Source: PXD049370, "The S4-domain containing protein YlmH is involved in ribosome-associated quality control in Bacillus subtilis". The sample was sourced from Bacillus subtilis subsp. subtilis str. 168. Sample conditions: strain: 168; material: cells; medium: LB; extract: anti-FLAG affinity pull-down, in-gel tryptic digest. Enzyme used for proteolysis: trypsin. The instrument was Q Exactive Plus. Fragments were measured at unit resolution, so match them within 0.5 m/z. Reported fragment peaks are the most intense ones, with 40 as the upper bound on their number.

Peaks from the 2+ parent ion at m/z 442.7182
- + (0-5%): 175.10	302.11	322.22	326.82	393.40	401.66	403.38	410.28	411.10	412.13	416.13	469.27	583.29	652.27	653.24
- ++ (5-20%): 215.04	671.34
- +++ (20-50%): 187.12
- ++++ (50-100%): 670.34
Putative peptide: TISNFM(+15.99)R [99%]
Modifications: oxidation on M6; Elemental formula: C37H61N11O12S; Mass error: -0.4 ppm; Bond coverage: 3 of 6; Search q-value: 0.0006; Protein match: Protein translocase subunit SecY (secY, P16336); Position in protein: 4-10; Stretches of unproven order: T1-I2, F5-R7
Fragment ions: 469.27 y3 | 583.29 y4 | 670.34 y5 | 215.04 b2 | 416.13 b4 | 187.12 a2 | 671.34 y5 iso1